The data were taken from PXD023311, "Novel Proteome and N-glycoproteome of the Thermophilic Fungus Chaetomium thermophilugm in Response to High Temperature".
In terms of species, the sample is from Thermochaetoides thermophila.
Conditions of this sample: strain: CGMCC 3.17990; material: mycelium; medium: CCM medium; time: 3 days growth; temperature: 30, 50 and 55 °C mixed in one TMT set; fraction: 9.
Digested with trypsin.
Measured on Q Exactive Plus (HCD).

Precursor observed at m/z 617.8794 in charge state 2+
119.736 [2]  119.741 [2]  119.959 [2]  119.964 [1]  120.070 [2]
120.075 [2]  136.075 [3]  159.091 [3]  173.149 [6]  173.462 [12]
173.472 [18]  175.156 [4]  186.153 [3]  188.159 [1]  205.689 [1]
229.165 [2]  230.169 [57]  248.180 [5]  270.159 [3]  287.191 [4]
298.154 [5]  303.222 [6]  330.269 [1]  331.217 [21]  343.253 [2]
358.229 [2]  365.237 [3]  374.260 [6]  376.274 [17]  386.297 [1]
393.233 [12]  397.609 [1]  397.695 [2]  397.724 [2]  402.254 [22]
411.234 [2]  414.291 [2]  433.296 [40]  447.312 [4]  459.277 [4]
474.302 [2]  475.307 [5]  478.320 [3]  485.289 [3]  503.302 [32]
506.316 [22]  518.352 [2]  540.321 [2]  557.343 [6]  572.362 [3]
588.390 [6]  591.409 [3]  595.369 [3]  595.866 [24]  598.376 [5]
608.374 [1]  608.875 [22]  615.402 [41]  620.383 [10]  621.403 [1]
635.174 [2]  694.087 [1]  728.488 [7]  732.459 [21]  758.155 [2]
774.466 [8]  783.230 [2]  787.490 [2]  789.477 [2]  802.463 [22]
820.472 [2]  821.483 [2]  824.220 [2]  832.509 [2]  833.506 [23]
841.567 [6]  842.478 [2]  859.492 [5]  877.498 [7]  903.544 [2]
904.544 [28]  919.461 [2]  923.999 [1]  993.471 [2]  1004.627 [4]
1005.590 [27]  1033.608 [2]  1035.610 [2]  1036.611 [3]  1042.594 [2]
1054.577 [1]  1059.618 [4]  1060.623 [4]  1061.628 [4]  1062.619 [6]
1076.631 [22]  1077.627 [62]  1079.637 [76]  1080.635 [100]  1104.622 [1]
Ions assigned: 376.27 y1 +K(+229.16), 433.30 y2 +G, 732.46 y4 +LW, 833.51 y5 +T, 904.54 y6 +A, 331.22 b1 +(+229.16)-T, 402.25 b2 +A, 503.30 b3 +T, 802.46 b5 +LW, 859.49 b6 +G, 485.29 b3-H2O, 598.38 b4-H2O, 303.22 a1, 374.26 a2, 475.31 a3, 774.47 a5, 608.88 p-H2O^2, 159.09 imm. W, 230.17 intact tag
Interpretation: (+229.16)-TATLWGK(+229.16), fairly high
Modifications: a TMT 6/10/11-plex tag on the N-terminus and a TMT 6/10/11-plex tag on K7; Error: -3.6 ppm; Explained intensity: 36%; From protein: Nicotinate-nucleotide pyrophosphorylase [carboxylating] (CTHT_0014810, G0S1U1); Protein positions: 935-941; Neutral mass: 1233.744 Da
Probably co-isolated: (+229.16)-YLIPAAK(+229.16) (2+, m/z 617.40): 447.31 y2, 506.32 b2, 518.35 y3, 615.40 y4, 728.49 y5, 787.49 b5, 841.57 y6